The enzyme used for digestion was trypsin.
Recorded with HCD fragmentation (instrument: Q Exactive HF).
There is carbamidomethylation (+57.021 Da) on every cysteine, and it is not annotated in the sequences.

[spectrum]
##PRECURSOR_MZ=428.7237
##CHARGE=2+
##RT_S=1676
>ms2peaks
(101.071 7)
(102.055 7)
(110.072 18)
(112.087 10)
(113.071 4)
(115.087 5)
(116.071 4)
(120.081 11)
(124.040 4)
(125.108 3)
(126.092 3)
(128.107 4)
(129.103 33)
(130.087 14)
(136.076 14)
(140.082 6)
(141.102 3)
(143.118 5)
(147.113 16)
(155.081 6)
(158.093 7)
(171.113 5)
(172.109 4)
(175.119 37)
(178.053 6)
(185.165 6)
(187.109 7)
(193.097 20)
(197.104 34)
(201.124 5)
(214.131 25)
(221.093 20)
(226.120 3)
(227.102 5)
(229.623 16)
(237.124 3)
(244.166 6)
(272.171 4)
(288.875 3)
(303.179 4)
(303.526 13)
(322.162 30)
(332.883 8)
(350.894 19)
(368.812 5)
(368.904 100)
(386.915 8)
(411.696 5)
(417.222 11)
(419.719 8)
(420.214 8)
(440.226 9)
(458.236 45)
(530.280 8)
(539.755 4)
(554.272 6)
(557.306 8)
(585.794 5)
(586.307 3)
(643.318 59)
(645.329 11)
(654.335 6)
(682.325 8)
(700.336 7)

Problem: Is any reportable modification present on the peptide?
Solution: Negative.

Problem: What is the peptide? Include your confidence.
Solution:
#1 GRPENQR 0.85

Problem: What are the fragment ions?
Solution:
y1 175.119
y2 303.179
y3 417.222
y5 643.318
y5^2+ 322.162
b2 214.131
b4 440.226
b5 554.272
b6 682.325
y1-17 158.093
b2-17 197.104
a6 654.335
prec-18^2+ 419.719
prec-17^2+ 420.214
immonium Q 101.071
immonium E 102.055
immonium R-17 112.087

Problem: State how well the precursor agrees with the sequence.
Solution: Taking 428.7228 as the calculated m/z, the error equals +2.0 ppm.

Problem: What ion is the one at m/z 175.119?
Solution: What appears at m/z 175.119 is y1, namely the last residue (R), charge 1+.